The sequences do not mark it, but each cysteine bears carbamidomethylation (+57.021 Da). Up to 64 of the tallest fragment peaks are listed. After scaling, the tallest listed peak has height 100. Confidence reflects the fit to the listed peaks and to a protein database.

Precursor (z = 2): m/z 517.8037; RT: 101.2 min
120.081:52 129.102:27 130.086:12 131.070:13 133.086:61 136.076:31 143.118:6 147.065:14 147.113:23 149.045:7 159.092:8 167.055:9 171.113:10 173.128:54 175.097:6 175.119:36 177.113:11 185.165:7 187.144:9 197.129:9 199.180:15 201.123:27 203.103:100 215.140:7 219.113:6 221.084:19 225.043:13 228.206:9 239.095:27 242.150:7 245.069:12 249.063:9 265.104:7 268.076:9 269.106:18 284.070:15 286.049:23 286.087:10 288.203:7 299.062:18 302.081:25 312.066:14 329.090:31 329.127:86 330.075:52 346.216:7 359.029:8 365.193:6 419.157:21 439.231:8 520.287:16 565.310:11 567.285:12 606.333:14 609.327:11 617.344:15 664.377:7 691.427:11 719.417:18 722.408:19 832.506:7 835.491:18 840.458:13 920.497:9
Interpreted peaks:
ion	m/z
y2	203.103
b3	242.150
b6	606.333
a7	691.427
b7	719.417
b8	832.506
Matches:
1) AGLLHNILPS - 0.45

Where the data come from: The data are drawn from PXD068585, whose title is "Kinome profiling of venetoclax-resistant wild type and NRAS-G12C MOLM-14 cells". Material from Homo sapiens was analysed. The study asks how acute myeloid leukemia cells become resistant to venetoclax and gilteritinib, with RAS pathway stimulation as the suspected cause. Kinome profiling by multiplexed kinase inhibitor bead enrichment compared MOLM-14 cells with wild type or G12C-mutant NRAS, either treatment-naive or venetoclax resistant. Conditions of this sample: strain: MOLM-14; material: cells; genotype: NRAS G12C; extract: multiplexed kinase inhibitor bead enrichment. Digestion of the proteins employed trypsin. Spectra from Q Exactive HF, fragmentation method HCD.